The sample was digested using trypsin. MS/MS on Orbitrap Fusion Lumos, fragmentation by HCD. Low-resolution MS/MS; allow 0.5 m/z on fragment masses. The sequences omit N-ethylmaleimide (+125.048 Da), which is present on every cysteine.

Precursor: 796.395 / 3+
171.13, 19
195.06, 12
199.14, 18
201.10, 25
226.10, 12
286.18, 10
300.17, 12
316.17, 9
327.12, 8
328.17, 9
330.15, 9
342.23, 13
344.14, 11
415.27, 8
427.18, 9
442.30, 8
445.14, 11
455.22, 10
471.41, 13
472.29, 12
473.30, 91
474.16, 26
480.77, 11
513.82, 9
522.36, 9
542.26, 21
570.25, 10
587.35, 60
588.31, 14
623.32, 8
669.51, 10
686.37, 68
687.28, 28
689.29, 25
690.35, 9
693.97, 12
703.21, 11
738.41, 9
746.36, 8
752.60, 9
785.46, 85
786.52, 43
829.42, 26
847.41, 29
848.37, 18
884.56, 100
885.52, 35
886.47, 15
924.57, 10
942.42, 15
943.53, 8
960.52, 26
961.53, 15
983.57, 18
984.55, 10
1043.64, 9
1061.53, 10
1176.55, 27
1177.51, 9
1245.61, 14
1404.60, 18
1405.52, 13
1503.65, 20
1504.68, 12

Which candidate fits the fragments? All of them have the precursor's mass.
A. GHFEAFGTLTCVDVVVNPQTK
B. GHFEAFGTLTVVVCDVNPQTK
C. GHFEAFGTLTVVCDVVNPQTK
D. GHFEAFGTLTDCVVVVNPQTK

Answer: D, GHFEAFGTLTDCVVVVNPQTK.

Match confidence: firm, 99%
Assignments: b2 (195.06), b3 (342.23), y4 (473.30), y4 isotope (474.16), b9^2 (480.77), b10-H2O^2 (522.36), b5 (542.26), y5 (587.35), y5 isotope (588.31), y6 (686.37), y6 isotope (687.28), b6 (689.29), b6 isotope (690.35), b12-H2O^2 (693.97), b7 (746.36), b13^2 (752.60), y7 (785.46), y7 isotope (786.52), b8-H2O (829.42), b8 (847.41), b8 isotope (848.37), y8 (884.56), y8 isotope (885.52), b9-H2O (942.42), b9-H2O isotope (943.53), b9 (960.52), b9 isotope (961.53), y9 (983.57), y9 isotope (984.55), b10 (1061.53), b11 (1176.55), b11 isotope (1177.51), b12 (1404.60), b12 isotope (1405.52), b13 (1503.65), b13 isotope (1504.68)